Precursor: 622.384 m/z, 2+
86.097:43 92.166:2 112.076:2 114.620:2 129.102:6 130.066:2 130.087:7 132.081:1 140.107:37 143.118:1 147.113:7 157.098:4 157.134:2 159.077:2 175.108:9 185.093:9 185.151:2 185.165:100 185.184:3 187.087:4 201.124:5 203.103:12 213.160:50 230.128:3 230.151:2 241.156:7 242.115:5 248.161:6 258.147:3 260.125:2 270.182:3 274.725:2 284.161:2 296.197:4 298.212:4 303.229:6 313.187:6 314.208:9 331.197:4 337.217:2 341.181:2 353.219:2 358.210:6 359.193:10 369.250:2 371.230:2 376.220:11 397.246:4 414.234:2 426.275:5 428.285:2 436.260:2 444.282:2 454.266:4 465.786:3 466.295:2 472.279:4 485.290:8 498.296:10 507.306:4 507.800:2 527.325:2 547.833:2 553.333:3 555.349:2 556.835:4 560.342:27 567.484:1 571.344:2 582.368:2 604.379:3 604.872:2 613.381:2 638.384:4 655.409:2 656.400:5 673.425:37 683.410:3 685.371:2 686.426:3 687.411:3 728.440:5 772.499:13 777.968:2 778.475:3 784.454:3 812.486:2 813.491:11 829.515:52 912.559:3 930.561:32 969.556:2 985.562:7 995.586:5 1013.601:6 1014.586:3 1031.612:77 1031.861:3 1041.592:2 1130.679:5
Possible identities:
1) LVTTGVLK(prop)QTK | 90%
PTMs: propionylation on K8; Calculated mass: 1242.7547 Da; Intensity explained: 77%; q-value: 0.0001; From protein: Histone H1.0 (H1-0, P07305); Neutral mass: 1242.753 Da; Stretches of unproven order: none
Peak assignments: y1 at 147.113 | y2 at 248.161 | y3 at 376.220 | y4 at 560.342 | y5 at 673.425 | y5^2 at 337.217 | y6 at 772.499 | y7 at 829.515 | y8 at 930.561 | y8^2 at 465.786 | y9 at 1031.612 | y10 at 1130.679 | b2 at 213.160 | b3 at 314.208 | b5 at 472.279 | b6 at 571.344 | y1-H2O at 129.102 | y1-NH3 at 130.087 | y2-H2O at 230.151 | y3-H2O at 358.210 | y3-NH3 at 359.193 | y5-H2O at 655.409 | y5-NH3 at 656.400 | y7-NH3 at 812.486 | y8-H2O at 912.559 | y9-H2O at 1013.601 | y9-NH3 at 1014.586 | y9-H2O^2 at 507.306 | y9-NH3^2 at 507.800 | y10-H2O^2 at 556.835 | b3-H2O at 296.197 | b4-H2O at 397.246 | b5-H2O at 454.266 | b6-H2O at 553.333 | a2 at 185.165 | a5 at 444.282 | parent-H2O^2 at 613.381 | internal-GV at 157.098 | internal-TG at 159.077 | internal-TT-CO at 175.108 | internal-TT-H2O at 185.093 | internal-VT at 201.124 | internal-TT at 203.103 | internal-TTG-H2O at 242.115 | internal-TGV at 258.147 | internal-TTG at 260.125 | internal-GVL at 270.182 | internal-LK(prop) at 298.212 | internal-K(prop)Q at 313.187 | internal-TGVL at 371.230 | internal-K(prop)QT at 414.234 | Imm-L/I at 86.097

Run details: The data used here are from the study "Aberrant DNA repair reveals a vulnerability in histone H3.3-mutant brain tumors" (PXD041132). Sample from Homo sapiens. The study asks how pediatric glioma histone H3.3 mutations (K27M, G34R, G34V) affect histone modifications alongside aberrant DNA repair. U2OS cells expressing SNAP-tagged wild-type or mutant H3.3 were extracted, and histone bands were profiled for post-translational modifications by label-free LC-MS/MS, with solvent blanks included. Experimental condition: strain: U2OS; material: cells (histone gel bands from total extract). The protease used was trypsin. Instrument and fragmentation method: Q Exactive HF, HCD.